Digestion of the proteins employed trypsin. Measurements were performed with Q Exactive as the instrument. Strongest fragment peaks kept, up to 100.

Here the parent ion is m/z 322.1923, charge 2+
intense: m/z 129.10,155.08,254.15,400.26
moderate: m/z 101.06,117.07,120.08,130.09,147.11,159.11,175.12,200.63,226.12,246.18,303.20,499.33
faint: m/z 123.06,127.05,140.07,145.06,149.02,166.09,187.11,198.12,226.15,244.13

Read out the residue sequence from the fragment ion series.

The precursor has m/z 322.1923 and charge 2+, which gives a neutral mass of 642.370 Da.

We read the y series from the C-terminus, starting from water plus a proton (19.018):
y1 147.11: +128.09 = K
y2 246.18: +99.07 = V
y3 303.20: +57.02 = G
y4 400.26: +97.06 = P
y5 499.33: +99.07 = V
Step from the last y ion to MH+: 144.05 = a gap consistent with G + S

b-ion series, N-terminus onward, starting at 1.007 (a proton):
b2 145.06: +144.05 = a gap consistent with G + S
b3 244.13: +99.07 = V

The steps fix {144.05}VPGVK, where a mass stands for residues that they leave open.

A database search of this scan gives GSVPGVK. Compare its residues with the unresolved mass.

144.05: GS, 144.053 by calculation
Total: 642.370 Da calculated, 642.370 Da from the precursor.

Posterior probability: 98%
Marked peaks:
400.26 → y4
155.08 → int. PG
129.10 → y1-H2O
254.15 → int. VPG
303.20 → y3
147.11 → y1
226.12 → b3-H2O
200.63 → y4²⁺
246.18 → y2
499.33 → y5
117.07 → a2
159.11 → int. SV-CO
130.09 → y1-NH3
127.05 → b2-H2O
145.06 → b2
187.11 → int. SV
244.13 → b3